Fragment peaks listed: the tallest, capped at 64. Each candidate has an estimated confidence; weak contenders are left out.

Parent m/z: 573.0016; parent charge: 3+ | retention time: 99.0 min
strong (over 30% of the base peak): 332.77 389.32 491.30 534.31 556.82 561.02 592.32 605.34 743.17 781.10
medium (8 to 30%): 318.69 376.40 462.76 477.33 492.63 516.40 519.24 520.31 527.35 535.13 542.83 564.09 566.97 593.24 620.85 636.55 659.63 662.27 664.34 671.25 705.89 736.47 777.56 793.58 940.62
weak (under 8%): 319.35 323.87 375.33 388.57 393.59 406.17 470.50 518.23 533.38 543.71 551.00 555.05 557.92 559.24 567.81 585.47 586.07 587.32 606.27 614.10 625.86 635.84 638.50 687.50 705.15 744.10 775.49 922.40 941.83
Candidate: (tmt)-LPSHIFGMAGTK(tmt)
How sure: near certain, 99%
Calculated monoisotopic mass: 1715.9798 Da
Precursor error: +1.8 ppm
Share of listed intensity explained: 62%
Cleavages seen: 8 of 11
Protein: Multisubstrate pseudouridine synthase 7 (PAPYR_1242, A0ABQ8USG0)
Position in protein: 251-262
Residues the ladder does not order: L1-H4
Ions assigned: b_9++ at 592.32, b_7++ at 491.30, b_8++ at 556.82, y_3 at 534.31, b_5++ at 389.32, y_4 at 605.34, b_4++ at 332.77, b_10++ at 620.85, b_6++ at 462.76, y_6 at 793.58, b_4 at 664.34, y_1 at 376.40, y_7 at 940.62, y_3-H2O at 516.40, y_2 at 477.33, b_11++ at 671.25, y_5 at 736.47, b_5 at 777.56, b_3 or y_8++ at 527.35, y_3 iso1 at 535.13, y_4 iso1 at 606.27

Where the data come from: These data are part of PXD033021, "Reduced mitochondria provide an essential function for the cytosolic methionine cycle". The material is from Paratrimastix pyriformis. Conditions of this sample: material: cells; tmt channels: differential centrifugation subcellular fractions (LOPIT). Cleavage enzyme: trypsin. Setup: Orbitrap Fusion, CID. Fragment masses are of low resolution, good to about 0.5 m/z.